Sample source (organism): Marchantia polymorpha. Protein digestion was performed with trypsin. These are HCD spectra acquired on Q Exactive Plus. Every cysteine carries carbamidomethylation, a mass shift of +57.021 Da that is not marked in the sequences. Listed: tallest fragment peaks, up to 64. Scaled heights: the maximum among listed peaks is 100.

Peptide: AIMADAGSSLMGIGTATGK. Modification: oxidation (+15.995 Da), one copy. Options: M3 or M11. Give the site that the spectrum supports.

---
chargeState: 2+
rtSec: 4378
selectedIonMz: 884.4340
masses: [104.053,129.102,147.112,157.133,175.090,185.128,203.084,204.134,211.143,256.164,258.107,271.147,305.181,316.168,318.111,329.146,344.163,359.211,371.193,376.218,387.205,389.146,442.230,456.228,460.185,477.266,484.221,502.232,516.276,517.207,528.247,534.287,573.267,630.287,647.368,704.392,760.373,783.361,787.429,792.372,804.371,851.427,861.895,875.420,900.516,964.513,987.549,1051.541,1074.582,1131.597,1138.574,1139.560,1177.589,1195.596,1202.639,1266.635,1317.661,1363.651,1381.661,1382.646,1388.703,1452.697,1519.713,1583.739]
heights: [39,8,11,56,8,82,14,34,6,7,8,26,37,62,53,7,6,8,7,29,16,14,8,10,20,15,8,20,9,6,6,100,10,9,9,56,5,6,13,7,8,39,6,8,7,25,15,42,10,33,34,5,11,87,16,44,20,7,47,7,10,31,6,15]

On the basis of b3 at 316.168, y13 at 1195.596 and y15 at 1381.661, the site that fits is M11, not M3. The answer is M11, corresponding to AIMADAGSSLM[Oxidation]GIGTATGK.

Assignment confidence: confident
Ion assignments: 104.053 immonium M | 129.102 y1-H2O | 147.112 y1 | 157.133 a2 | 175.090 int. MA-CO | 185.128 b2 | 203.084 int. MA | 204.134 y2 | 258.107 int. ADA | 305.181 y3 | 316.168 b3 | 318.111 int. MAD | 359.211 a4 | 376.218 y4 | 387.205 b4 | 389.146 int. MADA | 477.266 y5 | 484.221 b5-H2O | 502.232 b5 | 516.276 y6-H2O | 534.287 y6 | 573.267 b6 | 630.287 b7 | 647.368 y7 | 704.392 y8 | 760.373 y17-CH4SO^2+ | 783.361 y17-H2O^2+ | 787.429 y9-CH4SO | 792.372 y17^2+ | 851.427 y9 | 875.420 parent-H2O^2+ | 900.516 y10-CH4SO | 964.513 y10 | 987.549 y11-CH4SO | 1051.541 y11 | 1074.582 y12-CH4SO | 1131.597 y13-CH4SO | 1138.574 y12 | 1177.589 y13-H2O | 1195.596 y13 | 1202.639 y14-CH4SO | 1266.635 y14 | 1317.661 y15-CH4SO | 1363.651 y15-H2O | 1381.661 y15 | 1388.703 y16-CH4SO | 1452.697 y16 | 1583.739 y17